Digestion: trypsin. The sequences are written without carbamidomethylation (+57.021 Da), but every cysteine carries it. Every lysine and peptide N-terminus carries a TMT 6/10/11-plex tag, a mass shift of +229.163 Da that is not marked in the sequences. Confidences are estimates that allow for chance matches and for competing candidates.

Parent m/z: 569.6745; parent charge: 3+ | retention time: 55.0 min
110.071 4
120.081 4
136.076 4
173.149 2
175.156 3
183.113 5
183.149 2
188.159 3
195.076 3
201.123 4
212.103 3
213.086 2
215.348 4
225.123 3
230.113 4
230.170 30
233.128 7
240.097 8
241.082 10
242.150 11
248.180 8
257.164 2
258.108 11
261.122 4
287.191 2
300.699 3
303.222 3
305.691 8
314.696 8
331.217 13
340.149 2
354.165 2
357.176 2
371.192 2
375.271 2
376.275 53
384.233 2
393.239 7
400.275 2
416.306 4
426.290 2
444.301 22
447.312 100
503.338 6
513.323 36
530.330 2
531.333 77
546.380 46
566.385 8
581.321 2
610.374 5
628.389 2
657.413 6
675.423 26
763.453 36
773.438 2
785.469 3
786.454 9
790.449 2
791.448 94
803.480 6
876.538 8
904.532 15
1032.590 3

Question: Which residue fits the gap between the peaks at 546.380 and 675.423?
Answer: It works out to 129.043, which fits glutamate (E) (residue mass 129.043).

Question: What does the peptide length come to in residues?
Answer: It contains 11 residues.

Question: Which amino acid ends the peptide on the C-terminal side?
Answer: Lysine, written K.

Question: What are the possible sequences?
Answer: TLSPYLQEVAK
How sure: 99%

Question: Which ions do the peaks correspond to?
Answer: 447.312 [y2] | 791.448 [b5] | 531.333 [b3] | 376.275 [y1] | 546.380 [y3] | 763.453 [a5] | 513.323 [b3-H2O] | 230.170 [whole tag] | 675.423 [y4] | 444.301 [b2] | 904.532 [b6] | 331.217 [b1] | 242.150 [int(LQ)] | 258.108 [int(QE)] | 786.454 [y5-NH3] | 876.538 [a6] | 240.097 [int(QE-H2O)] | 233.128 [int(PY-CO)] | 393.239 [y5-H2O^2+] | 657.413 [y4-H2O] | 503.338 [a3] | 803.480 [y5] | 183.113 [int(LS-H2O)] | 610.374 [b4-H2O] | 136.076 [Imm-Y] | 230.113 [int(QE-CO)] | 261.122 [int(PY)] | 201.123 [int(LS)] | 416.306 [a2] | 303.222 [a1] | 785.469 [y5-H2O] | 1032.590 [b7] | 426.290 [b2-H2O] | 371.192 [int(LQE)] | 628.389 [b4] | 773.438 [b5-H2O] | 357.176 [int(QEV)]

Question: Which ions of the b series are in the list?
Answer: b1, b2, b3, b4, b5, b6 and b7.

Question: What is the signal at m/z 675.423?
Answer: Ion: y4. m/z: 675.423. Corresponds to the last 4 residues (EVAK), charge 1+.

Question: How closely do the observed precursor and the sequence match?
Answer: The error is -0.2 ppm, given a calculated m/z of 569.6746.

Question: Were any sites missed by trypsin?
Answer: None were missed.